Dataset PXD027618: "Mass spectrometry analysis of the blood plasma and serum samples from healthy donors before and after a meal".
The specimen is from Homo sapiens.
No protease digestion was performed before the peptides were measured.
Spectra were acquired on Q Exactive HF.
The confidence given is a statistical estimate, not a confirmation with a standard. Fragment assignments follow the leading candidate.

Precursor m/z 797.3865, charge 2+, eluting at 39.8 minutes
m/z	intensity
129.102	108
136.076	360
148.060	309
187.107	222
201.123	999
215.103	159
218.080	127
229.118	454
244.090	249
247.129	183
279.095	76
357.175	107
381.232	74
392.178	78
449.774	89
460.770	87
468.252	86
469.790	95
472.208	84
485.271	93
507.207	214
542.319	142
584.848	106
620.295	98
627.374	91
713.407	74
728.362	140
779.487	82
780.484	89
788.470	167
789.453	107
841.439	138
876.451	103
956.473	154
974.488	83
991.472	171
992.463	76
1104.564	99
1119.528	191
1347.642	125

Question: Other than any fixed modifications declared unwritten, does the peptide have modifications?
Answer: None.

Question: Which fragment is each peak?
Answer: 136.076 imm(Y), 148.060 y1, 187.107 int DV-CO, 201.123 a2, 215.103 int DV, 229.118 b2, 247.129 y2, 357.175 int DQI, 392.178 b3, 472.208 y4-H2O, 485.271 int LKDQ, 507.207 b4, 620.295 b5, 956.473 y8-H2O, 974.488 y8, 991.472 b8, 1104.564 b9, 1347.642 b11

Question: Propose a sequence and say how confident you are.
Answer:
* DIYDLKDQIQDVE, probability 99%

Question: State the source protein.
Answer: Leucine-rich repeat flightless-interacting protein 2 (LRRFIP2, Q9Y608), residues 346 to 358.